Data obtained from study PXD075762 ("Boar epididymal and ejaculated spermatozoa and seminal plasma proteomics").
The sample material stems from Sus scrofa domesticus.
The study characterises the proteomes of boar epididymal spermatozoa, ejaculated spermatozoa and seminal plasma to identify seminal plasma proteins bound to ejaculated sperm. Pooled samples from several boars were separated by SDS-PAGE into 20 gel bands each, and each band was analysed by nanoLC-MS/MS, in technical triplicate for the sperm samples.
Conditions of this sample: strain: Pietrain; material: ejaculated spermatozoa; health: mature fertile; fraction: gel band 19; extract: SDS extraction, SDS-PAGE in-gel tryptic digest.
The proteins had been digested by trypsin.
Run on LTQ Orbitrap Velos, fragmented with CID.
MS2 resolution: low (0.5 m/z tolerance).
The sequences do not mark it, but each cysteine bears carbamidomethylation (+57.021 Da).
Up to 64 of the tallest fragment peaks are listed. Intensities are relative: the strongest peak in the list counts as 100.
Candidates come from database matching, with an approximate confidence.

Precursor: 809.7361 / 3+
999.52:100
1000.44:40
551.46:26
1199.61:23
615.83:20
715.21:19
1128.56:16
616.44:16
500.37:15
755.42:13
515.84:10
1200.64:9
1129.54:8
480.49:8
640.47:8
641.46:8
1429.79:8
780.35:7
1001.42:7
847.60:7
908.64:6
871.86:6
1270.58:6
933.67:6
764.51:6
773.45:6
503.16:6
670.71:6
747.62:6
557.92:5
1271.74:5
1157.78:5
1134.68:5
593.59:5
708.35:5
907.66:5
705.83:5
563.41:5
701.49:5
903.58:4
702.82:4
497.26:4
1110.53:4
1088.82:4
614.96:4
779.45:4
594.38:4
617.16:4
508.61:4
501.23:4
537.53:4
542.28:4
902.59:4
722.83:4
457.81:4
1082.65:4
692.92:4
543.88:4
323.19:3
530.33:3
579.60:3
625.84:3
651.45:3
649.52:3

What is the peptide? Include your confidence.
[Gln->pyro-Glu]-QSPPKKPTPAAAAAEPFDNSTYR
Confidence: 0.99

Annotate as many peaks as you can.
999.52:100 [y8]
1000.44:40 [y8+i]
551.46:26 [unknown]
1199.61:23 [y10]
615.83:20 [unknown]
715.21:19 [b15^2]
1128.56:16 [y9]
616.44:16 [unknown]
500.37:15 [y8^2]
755.42:13 [y6]
515.84:10 [unknown]
1200.64:9 [y10+i]
1129.54:8 [y9+i]
480.49:8 [unknown]
640.47:8 [y5]
641.46:8 [unknown]
1429.79:8 [unknown]
780.35:7 [unknown]
1001.42:7 [unknown]
847.60:7 [b8]
908.64:6 [unknown]
871.86:6 [unknown]
1270.58:6 [y11]
933.67:6 [unknown]
764.51:6 [unknown]
773.45:6 [unknown]
503.16:6 [unknown]
670.71:6 [unknown]
747.62:6 [unknown]
557.92:5 [unknown]
1271.74:5 [y11+i]
1157.78:5 [b12]
1134.68:5 [unknown]
593.59:5 [unknown]
708.35:5 [unknown]
907.66:5 [unknown]
705.83:5 [unknown]
563.41:5 [unknown]
701.49:5 [unknown]
903.58:4 [unknown]
702.82:4 [unknown]
497.26:4 [unknown]
1110.53:4 [y9-H2O]
1088.82:4 [unknown]
614.96:4 [b13^2]
779.45:4 [unknown]
594.38:4 [unknown]
617.16:4 [unknown]
508.61:4 [unknown]
501.23:4 [unknown]
537.53:4 [unknown]
542.28:4 [unknown]
902.59:4 [y7]
722.83:4 [unknown]
457.81:4 [unknown]
1082.65:4 [unknown]
692.92:4 [unknown]
543.88:4 [b11^2]
323.19:3 [unknown]
530.33:3 [unknown]
579.60:3 [b12^2]
625.84:3 [unknown]
651.45:3 [unknown]
649.52:3 [b6]

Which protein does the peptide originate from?
NADH dehydrogenase [ubiquinone] flavoprotein 3, mitochondrial (A0A480TFA5), residues 77 to 99.

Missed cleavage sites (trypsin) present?
1, namely after K5.

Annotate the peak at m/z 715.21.
Assignment for m/z 715.21: b15^2, i.e. the first 15 residues (QSPPKKPTPAAAAAE), charge 2+.